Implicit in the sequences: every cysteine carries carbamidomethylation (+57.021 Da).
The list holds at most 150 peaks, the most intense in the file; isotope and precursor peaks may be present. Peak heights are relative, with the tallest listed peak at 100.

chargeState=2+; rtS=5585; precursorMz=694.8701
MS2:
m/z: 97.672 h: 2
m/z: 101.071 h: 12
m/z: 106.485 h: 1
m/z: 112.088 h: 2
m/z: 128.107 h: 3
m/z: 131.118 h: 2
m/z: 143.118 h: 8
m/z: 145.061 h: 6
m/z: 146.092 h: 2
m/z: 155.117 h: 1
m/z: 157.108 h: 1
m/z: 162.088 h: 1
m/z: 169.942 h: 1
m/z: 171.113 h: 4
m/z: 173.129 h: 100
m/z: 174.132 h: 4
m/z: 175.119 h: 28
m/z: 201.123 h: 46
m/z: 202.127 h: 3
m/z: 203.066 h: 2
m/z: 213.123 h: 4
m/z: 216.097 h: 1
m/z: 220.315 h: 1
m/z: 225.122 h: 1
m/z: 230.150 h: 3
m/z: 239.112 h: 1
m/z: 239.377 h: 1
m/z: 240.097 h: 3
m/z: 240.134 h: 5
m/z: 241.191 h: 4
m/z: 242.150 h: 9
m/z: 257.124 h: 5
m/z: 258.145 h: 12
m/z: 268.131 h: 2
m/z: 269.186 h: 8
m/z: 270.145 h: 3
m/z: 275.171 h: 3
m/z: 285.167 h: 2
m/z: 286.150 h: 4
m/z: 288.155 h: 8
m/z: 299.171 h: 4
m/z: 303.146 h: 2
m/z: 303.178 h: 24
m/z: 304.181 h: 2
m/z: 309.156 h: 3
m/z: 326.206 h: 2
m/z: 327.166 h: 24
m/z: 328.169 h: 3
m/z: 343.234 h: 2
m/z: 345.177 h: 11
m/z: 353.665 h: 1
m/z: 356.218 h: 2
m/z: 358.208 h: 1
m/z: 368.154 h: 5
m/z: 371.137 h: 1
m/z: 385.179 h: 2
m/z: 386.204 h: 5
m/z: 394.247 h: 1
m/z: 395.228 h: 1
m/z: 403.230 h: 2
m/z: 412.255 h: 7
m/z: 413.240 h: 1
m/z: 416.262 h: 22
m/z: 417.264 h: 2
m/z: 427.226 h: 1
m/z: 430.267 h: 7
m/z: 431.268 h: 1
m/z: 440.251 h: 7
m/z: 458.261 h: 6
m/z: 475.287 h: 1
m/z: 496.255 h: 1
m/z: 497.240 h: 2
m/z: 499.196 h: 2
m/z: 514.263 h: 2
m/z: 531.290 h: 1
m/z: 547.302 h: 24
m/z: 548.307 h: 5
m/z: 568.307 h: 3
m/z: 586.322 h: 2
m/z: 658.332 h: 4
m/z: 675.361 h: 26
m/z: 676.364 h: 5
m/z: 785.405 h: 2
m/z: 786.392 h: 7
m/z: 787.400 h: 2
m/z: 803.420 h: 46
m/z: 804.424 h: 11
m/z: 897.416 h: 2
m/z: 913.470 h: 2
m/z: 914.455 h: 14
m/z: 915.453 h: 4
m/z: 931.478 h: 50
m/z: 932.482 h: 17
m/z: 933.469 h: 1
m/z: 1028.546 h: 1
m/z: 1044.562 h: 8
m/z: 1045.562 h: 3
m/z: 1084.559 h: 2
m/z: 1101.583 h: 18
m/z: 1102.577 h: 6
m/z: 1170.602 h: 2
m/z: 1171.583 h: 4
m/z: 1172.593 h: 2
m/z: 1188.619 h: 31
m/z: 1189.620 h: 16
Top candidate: SLSGLQQQMLQR [near certain]
Modifications: none | Chemical formula: C57H101N19O19S | Calculated mass: 1387.7242 Da | Share of listed intensity explained: 87% | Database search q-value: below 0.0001
Annotation: 101.071 is Q immonium, 112.088 is R-NH3 immonium, 143.118 is int(GL-CO), 145.061 is int(SG), 157.108 is y(1)-H2O, 171.113 is int(GL), 173.129 is a(2), 174.132 is a(2) iso1, 175.119 is y(1), 201.123 is b(2), 202.127 is b(2) iso1, 240.134 is int(LSG-H2O), 242.150 is int(LQ), 257.124 is int(QQ), 258.145 is int(LSG), 270.145 is b(3)-H2O, 285.167 is y(2)-H2O, 286.150 is y(2)-NH3, 288.155 is b(3), 299.171 is int(GLQ), 303.178 is y(2), 304.181 is y(2) iso1, 327.166 is b(4)-H2O, 328.169 is b(4)-H2O iso1, 345.177 is b(4), 386.204 is int(SGLQ), 416.262 is y(3), 417.264 is y(3) iso1, 430.267 is a(5), 431.268 is a(5) iso1, 440.251 is b(5)-H2O, 458.261 is b(5), 547.302 is y(4), 548.307 is y(4) iso1, 568.307 is b(6)-H2O, 586.322 is b(6), 658.332 is y(5)-NH3, 675.361 is y(5), 676.364 is y(5) iso1, 786.392 is y(6)-NH3, 787.400 is y(6)-NH3 iso1, 803.420 is y(6), 804.424 is y(6) iso1, 914.455 is y(7)-NH3, 915.453 is y(7)-NH3 iso1, 931.478 is y(7), 932.482 is y(7) iso1, 1044.562 is y(8), 1045.562 is y(8) iso1, 1084.559 is y(9)-NH3, 1101.583 is y(9), 1102.577 is y(9) iso1, 1170.602 is y(10)-H2O, 1171.583 is y(10)-NH3, 1172.593 is y(10)-NH3 iso1, 1188.619 is y(10), 1189.620 is y(10) iso1

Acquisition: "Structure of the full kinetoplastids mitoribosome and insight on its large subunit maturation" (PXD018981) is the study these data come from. Species in the dataset: Leishmania tarentolae and Trypanosoma cruzi cruzi. Enzyme: trypsin. Mass spectrometer used: Q Exactive.